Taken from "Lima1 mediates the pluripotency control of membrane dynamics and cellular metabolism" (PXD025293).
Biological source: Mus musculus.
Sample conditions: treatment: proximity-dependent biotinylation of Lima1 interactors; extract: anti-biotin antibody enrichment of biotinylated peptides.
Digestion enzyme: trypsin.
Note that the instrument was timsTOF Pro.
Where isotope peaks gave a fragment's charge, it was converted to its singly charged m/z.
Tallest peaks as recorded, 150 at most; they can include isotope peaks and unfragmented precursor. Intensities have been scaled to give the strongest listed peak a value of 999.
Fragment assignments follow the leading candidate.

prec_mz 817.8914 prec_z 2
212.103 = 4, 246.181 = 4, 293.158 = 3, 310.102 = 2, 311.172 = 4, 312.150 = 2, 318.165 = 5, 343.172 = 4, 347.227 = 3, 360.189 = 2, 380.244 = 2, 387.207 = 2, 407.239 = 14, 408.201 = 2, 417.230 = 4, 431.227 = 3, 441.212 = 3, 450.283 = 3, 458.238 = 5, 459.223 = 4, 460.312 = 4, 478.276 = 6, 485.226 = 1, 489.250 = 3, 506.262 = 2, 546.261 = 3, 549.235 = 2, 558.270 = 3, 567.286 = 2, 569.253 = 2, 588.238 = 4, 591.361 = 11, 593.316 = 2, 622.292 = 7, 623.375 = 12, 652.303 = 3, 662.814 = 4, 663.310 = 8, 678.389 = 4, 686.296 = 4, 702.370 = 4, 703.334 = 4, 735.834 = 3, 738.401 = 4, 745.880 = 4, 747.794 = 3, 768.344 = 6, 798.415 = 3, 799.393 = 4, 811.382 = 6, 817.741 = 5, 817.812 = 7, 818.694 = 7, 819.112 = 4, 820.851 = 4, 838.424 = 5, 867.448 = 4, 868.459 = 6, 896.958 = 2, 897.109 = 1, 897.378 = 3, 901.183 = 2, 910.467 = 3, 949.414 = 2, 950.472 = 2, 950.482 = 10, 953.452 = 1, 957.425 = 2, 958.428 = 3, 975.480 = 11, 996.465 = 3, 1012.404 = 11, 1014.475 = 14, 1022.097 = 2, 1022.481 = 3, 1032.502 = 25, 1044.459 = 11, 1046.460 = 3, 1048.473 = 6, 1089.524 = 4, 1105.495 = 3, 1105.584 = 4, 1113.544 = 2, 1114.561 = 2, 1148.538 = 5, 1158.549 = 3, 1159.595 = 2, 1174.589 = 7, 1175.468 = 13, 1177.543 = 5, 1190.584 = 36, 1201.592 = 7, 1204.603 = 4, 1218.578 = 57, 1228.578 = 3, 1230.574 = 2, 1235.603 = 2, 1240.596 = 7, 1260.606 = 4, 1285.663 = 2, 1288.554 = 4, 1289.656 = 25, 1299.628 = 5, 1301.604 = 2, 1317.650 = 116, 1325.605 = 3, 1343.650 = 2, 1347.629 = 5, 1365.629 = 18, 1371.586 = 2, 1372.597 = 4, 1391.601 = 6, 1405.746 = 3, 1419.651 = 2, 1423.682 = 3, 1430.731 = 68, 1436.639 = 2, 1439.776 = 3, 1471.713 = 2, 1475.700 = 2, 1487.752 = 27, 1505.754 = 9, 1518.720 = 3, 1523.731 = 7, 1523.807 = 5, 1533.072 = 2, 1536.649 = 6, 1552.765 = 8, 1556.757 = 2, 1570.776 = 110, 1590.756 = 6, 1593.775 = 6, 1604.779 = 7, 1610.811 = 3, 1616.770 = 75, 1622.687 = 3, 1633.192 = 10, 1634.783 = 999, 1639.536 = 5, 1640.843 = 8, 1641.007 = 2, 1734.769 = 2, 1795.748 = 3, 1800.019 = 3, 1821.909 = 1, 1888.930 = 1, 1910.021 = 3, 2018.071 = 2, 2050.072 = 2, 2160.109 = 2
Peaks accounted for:
246.18 → y2 +VK
347.23 → y3 +T
460.31 → y4 +L
623.38 → y5 +Y
738.40 → y6 +D
867.45 → y7 +E
1014.48 → y8 +M(+15.99)
1177.54 → y9 +Y
662.81 → y10(2+) +F
1423.68 → y11 +V
212.10 → b2 +QT(-18.01)
311.17 → b3 +V
458.24 → b4 +F
768.34 → b6 +YM(+15.99)
897.38 → b7 +E
1012.40 → b8 +D
1175.47 → b9 +Y
1288.55 → b10 +L
950.48 → y8-CH4SO
996.47 → y8-H2O
1113.54 → y9-CH4SO
1260.61 → y10-CH4SO
703.33 → y11-H2O(2+)
293.16 → b3-H2O
441.21 → b4-NH3
1325.61 → b11-CH4SO
1371.59 → b11-H2O
1372.60 → b11-NH3
1634.78 → p
Sequence: QT(-18.01)VFYM(+15.99)EDYLTVK
Confidence: 35%